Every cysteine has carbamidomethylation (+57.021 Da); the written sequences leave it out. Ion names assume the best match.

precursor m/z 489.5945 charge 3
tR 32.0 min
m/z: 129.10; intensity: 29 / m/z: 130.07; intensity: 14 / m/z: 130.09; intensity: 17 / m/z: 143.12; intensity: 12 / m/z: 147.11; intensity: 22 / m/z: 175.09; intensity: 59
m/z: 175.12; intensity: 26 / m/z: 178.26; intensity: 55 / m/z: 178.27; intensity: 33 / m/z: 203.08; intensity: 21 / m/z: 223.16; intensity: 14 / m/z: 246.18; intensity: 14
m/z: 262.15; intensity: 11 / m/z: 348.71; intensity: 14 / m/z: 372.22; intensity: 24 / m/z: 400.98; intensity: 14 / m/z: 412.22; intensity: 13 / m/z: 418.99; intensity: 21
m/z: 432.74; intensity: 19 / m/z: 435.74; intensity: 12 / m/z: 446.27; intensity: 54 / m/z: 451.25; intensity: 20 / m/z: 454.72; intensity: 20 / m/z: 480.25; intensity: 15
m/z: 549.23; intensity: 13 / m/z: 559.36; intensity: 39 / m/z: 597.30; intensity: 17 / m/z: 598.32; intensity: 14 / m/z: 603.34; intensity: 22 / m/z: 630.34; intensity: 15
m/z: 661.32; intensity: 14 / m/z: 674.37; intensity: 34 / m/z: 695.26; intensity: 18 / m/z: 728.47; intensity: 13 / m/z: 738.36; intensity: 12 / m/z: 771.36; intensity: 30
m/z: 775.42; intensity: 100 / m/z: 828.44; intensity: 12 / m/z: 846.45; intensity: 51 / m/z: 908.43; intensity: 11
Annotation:
175.12 → y1+ +R
446.27 → y4+ +ASI
559.36 → y5+ +I
348.71 → y6++ +H
435.74 → y8++ +SS
598.32 → y11++ +PLD
451.25 → y12+++ +R
597.30 → b5+
771.36 → b7+ +SS
454.72 → b8++ +H
Matches: {"DRPLDSSHIASIR": 0.99}
Mods: none; Calculated mass: 1465.7637 Da; Share of listed intensity explained: 25%; Cleavages seen: 7 of 12; Source protein: 5-oxoprolinase, ATP-hydrolysing (OPLAH, A0A2I3MWN0); Residues: 66-78; Observed mass: 1465.762 Da

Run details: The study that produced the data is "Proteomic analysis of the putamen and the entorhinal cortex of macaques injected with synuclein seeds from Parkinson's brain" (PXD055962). Sample details: organism: Papio (baboon). Proteolysis: trypsin. The instrument was Orbitrap Fusion Lumos, and the fragmentation method was HCD.